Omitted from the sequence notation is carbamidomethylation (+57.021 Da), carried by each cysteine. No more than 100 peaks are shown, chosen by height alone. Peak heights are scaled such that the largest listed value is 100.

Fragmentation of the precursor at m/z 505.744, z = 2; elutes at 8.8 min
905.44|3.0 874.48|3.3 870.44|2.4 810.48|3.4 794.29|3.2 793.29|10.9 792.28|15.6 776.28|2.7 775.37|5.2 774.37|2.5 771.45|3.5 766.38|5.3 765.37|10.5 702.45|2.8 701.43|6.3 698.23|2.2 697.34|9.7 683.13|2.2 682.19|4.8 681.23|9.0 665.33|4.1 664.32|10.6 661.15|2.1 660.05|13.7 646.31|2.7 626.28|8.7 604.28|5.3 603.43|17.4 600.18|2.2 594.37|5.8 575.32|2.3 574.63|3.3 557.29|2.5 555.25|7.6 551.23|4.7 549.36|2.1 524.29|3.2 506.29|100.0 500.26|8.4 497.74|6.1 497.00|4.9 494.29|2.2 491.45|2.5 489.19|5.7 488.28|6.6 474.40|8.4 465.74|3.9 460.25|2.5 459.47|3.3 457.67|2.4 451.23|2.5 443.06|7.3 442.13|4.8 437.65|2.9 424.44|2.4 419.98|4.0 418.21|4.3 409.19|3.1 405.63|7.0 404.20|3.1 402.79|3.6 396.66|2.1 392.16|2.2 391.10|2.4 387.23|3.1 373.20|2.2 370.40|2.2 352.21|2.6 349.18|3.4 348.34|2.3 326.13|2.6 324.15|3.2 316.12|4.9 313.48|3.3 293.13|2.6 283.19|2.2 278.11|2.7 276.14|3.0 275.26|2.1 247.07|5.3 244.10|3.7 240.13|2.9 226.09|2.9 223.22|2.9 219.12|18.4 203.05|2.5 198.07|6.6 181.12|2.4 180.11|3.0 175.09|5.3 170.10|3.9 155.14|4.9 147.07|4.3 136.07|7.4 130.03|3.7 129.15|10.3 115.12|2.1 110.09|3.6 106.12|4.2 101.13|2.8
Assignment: KQYEDQLS [95%]
PTMs: none; Theoretical neutral mass: 1009.4716 Da; Explained intensity: 14%; Bonds covered: 4 of 7; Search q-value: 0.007; Protein match: Ryanodine receptor 1 (RYR1, P21817); Protein positions: 5031-5038; Species: Homo sapiens; Order not shown by the fragments: K1-E4
Annotation: a(1) = 101.13, y(1) = 106.12, imm(Y) = 136.07, y(2) = 219.12, b(2)-NH3 = 240.13, p-H2O^2 = 497.00, b(4) = 549.36, b(5)-H2O = 646.31, b(5) = 664.32, b(5) M+1 = 665.33, b(6)-H2O = 774.37, b(6) = 792.28, b(7) = 905.44

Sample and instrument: Organism: Homo sapiens. Sample conditions: material: skeletal muscle biopsy; clinical group: healthy (no neuromuscular disorder); extract: whole tissue protein lysate, tryptic digest. The digest was prepared with trypsin. The measurements used Orbitrap Fusion Lumos as the mass spectrometer and HCD for fragmentation. Fragment m/z values are accurate only to about 0.5.